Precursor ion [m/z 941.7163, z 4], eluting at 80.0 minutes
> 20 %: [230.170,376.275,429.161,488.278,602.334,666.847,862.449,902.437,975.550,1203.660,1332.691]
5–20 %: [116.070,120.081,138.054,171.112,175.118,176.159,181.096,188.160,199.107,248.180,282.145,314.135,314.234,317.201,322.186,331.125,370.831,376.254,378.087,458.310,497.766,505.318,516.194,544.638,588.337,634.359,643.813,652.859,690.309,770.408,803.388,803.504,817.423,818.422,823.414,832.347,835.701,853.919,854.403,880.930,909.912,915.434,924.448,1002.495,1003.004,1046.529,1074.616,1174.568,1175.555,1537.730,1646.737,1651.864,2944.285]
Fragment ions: 230.170: tag ion | 488.278: b5++ | 666.847: b8++ | 902.437: y15++ | 376.275: y1 | 602.334: b7++ | 862.449: y5 | 1332.691: b8 | 975.550: b5 | 1203.660: b7 | 429.161: internal PTDD | 505.318: y2 | 803.388: y13++ | 314.135: internal PTD | 915.434: b13-H2O++ | 199.107: internal PT | 171.112: internal PT-CO | 924.448: b13++ | 880.930: b12++ | 181.096: internal PT-H2O | 1003.004: y17++ M+1 | 634.359: y3 | 854.403: y22+++ | 803.504: b3 | 853.919: y14++ | 823.414: b11++ | 2944.285: y26-NH3 | 1074.616: b6 | 1002.495: y17++ | 317.201: b1 | 516.194: internal PTDDS
Possible identities:
* (tmt)-SK(tmt)EGDVEEPTDDSLPTTGDAGGREPMEEK(tmt)	very strong
Modifications: a TMT 6/10/11-plex tag on the N-terminus, a TMT 6/10/11-plex tag on K2 and a TMT 6/10/11-plex tag on K29; Calculated monoisotopic mass: 3762.8350 Da; Error: +0.3 ppm; Intensity explained: 69%; Measured neutral mass: 3762.836 Da; Residues the ladder does not order: K2-E3, G4-D5, P9-D11, T17-E24, P25-M26

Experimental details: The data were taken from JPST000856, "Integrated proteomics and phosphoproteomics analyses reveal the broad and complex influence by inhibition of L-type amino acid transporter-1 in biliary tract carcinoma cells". The biological source of the sample is Homo sapiens. Protease for the digest: trypsin. Mass spectrometer: Q Exactive.